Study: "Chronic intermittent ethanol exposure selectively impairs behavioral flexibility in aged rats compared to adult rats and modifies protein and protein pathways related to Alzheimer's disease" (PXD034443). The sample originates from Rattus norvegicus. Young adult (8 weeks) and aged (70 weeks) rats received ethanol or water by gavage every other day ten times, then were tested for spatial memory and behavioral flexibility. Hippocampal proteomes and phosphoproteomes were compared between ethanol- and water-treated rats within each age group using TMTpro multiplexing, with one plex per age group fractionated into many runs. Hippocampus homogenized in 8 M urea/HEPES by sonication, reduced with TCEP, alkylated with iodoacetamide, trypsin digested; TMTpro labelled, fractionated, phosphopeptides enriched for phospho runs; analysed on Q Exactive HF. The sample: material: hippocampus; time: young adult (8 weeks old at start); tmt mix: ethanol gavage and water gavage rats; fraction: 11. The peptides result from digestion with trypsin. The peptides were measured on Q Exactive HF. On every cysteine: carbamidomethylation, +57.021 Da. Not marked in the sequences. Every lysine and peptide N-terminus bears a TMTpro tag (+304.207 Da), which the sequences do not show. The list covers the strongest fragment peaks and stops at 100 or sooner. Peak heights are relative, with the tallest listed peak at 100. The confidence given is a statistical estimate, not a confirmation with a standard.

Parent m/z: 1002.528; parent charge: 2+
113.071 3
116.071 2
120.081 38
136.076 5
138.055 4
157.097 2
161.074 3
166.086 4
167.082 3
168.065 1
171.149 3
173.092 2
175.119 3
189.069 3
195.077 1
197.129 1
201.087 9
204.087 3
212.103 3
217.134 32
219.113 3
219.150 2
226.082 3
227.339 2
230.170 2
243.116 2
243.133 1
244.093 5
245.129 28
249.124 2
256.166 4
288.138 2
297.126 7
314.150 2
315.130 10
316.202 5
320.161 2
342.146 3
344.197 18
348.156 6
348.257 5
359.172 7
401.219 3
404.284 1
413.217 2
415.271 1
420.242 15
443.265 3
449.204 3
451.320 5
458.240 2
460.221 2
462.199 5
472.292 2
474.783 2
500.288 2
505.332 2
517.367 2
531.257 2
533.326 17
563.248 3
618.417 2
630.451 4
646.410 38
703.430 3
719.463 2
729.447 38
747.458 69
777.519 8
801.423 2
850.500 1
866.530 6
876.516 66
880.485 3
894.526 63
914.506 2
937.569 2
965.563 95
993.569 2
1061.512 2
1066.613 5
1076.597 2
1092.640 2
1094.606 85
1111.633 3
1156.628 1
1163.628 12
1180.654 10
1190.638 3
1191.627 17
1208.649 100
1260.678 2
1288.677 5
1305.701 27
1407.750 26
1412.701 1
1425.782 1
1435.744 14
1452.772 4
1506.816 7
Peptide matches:
* DILTFAENPFVVGMF (high)
Calculated mass: 2003.0399 Da
Cleavages seen: 12 of 14
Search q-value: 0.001
Observed mass: 2003.041 Da
Specificity: one end was not made by the enzyme
Order not shown by the fragments: V11-G13
Labelled peaks:
120.081 immonium F
157.097 internal VG
161.074 internal GM-CO
166.086 y1
173.092 internal AE-CO
189.069 internal GM
201.087 internal AE
212.103 internal NP
217.134 internal PF-CO
219.113 internal FA
226.082 internal EN-H2O
244.093 internal EN
245.129 internal PF
249.124 internal TF
256.166 internal VVG
288.138 internal VGM
297.126 y2
315.130 internal AEN
320.161 internal TFA
344.197 internal PFV
348.156 internal FAE
359.172 internal NPF
420.242 b1
443.265 internal PFVV
449.204 internal TFAE
458.240 internal NPFV
462.199 internal FAEN
500.288 internal PFVVG
505.332 a2
533.326 b2
618.417 a3
646.410 b3
719.463 a4
729.447 b4-H2O
747.458 b4
866.530 a5
876.516 b5-H2O
894.526 b5
937.569 a6
965.563 b6
1066.613 a7
1076.597 b7-H2O
1094.606 b7
1180.654 a8
1190.638 b8-H2O
1191.627 b8-NH3
1208.649 b8
1288.677 b9-NH3
1305.701 b9
1435.744 b10-NH3
1452.772 b10